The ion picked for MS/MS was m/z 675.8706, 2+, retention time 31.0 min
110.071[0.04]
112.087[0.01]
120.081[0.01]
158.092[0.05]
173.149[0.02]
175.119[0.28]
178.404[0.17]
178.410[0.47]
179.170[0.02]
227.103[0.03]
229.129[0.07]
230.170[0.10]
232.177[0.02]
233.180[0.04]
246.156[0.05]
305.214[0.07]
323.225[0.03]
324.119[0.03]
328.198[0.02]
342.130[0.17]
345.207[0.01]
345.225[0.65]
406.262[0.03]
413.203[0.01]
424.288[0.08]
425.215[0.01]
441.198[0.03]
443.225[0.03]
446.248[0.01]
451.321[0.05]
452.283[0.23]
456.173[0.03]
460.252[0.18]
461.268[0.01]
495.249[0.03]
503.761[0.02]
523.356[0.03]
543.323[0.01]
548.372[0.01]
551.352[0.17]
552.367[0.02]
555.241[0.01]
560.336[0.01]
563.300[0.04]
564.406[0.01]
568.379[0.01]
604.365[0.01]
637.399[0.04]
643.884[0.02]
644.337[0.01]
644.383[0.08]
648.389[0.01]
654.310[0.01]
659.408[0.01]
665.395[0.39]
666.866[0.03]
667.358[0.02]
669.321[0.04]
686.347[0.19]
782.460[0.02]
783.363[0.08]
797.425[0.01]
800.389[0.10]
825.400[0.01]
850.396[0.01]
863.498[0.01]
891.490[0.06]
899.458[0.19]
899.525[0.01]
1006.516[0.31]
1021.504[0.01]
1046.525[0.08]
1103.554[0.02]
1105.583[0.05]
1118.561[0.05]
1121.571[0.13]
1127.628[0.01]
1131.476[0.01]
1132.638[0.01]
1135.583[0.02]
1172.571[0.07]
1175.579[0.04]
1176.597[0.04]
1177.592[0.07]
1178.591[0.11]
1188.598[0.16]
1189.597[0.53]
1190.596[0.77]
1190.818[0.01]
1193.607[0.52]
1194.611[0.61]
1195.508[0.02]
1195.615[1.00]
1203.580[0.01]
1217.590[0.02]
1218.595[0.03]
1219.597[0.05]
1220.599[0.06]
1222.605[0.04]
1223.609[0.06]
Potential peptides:
1. (tmtpro)-FVNPEDVAR | 99%
PTMs: a TMTpro tag on the N-terminus | Calculated mass: 1349.7264 Da | Mass error: +0.2 ppm | Intensity explained: 38% | Backbone bonds with an ion: 7 of 8 | Protein match: Heat shock 70 kDa protein 14 (HSPA14, Q0VDF9) | Residues: 110-118 | Observed mass: 1349.727 Da | Residues whose order the peaks leave open: P4-E5
Annotated peaks: 112.087 imm R-17, 120.081 imm F, 158.092 y(1)-17, 175.119 y(1), 229.129 y(2)-17, 246.156 y(2), 305.214 whole tag, 324.119 int. PED-18, 328.198 y(3)-17, 342.130 int. PED, 345.225 y(3), 424.288 a(1), 441.198 int. PEDV, 443.225 y(4)-17, 452.283 b(1), 456.173 int. NPED, 460.252 y(4), 523.356 a(2), 551.352 b(2), 637.399 a(3), 665.395 b(3), 666.866 precursor-18^2, 667.358 precursor-17^2, 669.321 y(6)-17, 686.347 y(6), 783.363 y(7)-17, 800.389 y(7), 863.498 a(5), 891.490 b(5), 899.458 y(8), 1006.516 b(6), 1105.583 b(7)

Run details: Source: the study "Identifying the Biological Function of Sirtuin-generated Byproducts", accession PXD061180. Species of origin: Homo sapiens. Sample conditions: strain: HCT116; material: cell lysate; extract: soluble fraction after 48-58 °C heat gradient; multiplexed treatments: water control, O-acetyl-ADP-ribose, ADP-ribose, nicotinamide, NAD, AMP (1 mM each). Digestion: trypsin. Instrument and fragmentation method: Orbitrap Fusion Lumos, HCD.